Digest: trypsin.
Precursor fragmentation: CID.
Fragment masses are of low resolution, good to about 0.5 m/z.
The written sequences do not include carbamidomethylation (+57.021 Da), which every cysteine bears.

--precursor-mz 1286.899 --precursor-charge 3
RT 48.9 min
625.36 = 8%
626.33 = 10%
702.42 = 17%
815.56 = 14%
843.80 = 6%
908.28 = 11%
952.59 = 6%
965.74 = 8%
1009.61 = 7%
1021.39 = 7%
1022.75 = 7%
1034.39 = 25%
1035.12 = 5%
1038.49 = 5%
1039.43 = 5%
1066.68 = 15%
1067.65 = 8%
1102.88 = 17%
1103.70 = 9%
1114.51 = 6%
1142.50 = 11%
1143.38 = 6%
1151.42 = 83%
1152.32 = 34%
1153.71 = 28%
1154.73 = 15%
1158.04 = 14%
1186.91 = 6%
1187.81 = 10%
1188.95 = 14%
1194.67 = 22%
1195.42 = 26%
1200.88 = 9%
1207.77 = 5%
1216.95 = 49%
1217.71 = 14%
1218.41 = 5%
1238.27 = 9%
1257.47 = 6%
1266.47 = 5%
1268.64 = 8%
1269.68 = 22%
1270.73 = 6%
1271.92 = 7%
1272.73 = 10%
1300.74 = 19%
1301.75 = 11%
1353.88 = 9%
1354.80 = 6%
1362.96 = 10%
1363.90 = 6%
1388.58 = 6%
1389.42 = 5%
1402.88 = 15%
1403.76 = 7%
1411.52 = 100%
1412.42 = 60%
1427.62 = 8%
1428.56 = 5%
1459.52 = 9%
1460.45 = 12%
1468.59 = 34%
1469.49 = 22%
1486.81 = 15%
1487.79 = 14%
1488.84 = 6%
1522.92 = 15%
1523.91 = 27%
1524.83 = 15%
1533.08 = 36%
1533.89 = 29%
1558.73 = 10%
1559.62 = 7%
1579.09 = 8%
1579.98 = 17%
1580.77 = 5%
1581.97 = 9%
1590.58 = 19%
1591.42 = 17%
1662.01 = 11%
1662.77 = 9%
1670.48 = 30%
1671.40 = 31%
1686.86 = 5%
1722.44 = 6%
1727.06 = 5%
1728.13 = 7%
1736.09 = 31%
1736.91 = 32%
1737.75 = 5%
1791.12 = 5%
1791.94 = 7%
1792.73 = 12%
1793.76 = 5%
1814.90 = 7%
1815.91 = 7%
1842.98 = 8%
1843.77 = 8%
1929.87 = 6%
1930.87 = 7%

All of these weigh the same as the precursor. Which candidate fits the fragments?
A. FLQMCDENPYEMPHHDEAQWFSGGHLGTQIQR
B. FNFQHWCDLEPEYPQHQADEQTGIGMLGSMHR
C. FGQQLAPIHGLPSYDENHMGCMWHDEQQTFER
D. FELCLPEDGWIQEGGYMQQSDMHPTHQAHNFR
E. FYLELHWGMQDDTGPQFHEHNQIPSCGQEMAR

The answer is A. For the b and y ions, the match counts are 35 for A, 4 for B, 6 for C, 4 for D and 5 for E.

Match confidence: 0.99
Annotation: 1411.52 = y24²⁺ | 1151.42 = y20²⁺ | 1216.95 = y21²⁺ | 1533.08 = y26²⁺ | 1468.59 = y25²⁺ | 1736.09 = y29²⁺ | 1670.48 = y28²⁺ | 1153.71 = y11 | 1523.91 = y26-H2O²⁺ | 1034.39 = y18²⁺ | 1590.58 = y27²⁺ | 1300.74 = y12 | 702.42 = y6 | 1102.88 = y19²⁺ | 1154.73 = y11 isotope | 1066.68 = y10 | 1522.92 = b25²⁺ | 1486.81 = y13 | 1487.79 = y13 isotope | 815.56 = y7 | 1792.73 = b14 | 1301.75 = y12 isotope | 908.28 = y16²⁺ | 1362.96 = y23²⁺ | 1558.73 = b12 | 1353.88 = b21²⁺ or y23-H2O²⁺ | 1238.27 = y31³⁺ | 1427.62 = b11 | 1067.65 = y10 isotope | 965.74 = y17²⁺ or b15²⁺ | 1842.98 = b31²⁺ | 1814.90 = y16 | 1021.39 = b8-NH3 | 1815.91 = y16 isotope | 1559.62 = b12 isotope | 1009.61 = y9 | 952.59 = y8 | 1722.44 = b29²⁺ | 1793.76 = b14 isotope | 1038.49 = b8 | 1428.56 = b11 isotope